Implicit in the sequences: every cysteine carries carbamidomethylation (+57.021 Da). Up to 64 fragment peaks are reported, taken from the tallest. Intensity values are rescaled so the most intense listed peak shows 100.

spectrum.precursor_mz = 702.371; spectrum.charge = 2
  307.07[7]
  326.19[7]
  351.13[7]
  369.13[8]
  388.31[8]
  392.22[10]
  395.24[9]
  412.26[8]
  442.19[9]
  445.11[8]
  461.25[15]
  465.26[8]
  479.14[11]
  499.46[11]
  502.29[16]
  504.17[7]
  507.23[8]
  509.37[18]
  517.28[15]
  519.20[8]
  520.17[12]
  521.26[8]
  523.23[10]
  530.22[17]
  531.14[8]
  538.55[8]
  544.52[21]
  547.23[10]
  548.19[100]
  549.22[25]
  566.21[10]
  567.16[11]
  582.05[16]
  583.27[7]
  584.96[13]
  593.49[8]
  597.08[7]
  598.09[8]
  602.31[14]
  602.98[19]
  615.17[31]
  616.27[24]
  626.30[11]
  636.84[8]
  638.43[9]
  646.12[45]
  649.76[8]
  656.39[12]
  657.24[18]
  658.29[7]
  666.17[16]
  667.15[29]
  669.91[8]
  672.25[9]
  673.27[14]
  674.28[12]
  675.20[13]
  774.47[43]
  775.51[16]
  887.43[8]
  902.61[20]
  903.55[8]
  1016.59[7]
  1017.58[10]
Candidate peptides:
1. LSADDKSAVEAAVK - 99%
PTMs: none
From protein: Glucose-regulated protein 78 (TCDM_08367, V5BCB8)
Organism: Trypanosoma cruzi
What each peak is: b4-H2O (369.13), y4 (388.31), b5 (502.29), y5 (517.28), a6 or y12²⁺ (602.31), y13²⁺ (646.12), y8 (774.47), y8 M+1 (775.51), b9 (887.43), y9 (902.61), y9 M+1 (903.55), b10 (1016.59), y10 (1017.58)

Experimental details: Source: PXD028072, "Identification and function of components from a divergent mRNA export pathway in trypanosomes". The specimen is from Trypanosoma cruzi Dm28c. Experimental condition: strain: Dm28c; treatment: pull-down bait TceIF4AIII. The protease here was trypsin. What were the spectra measured on? LTQ Orbitrap XL ETD. The fragment scans are low resolution (about ±0.5 m/z).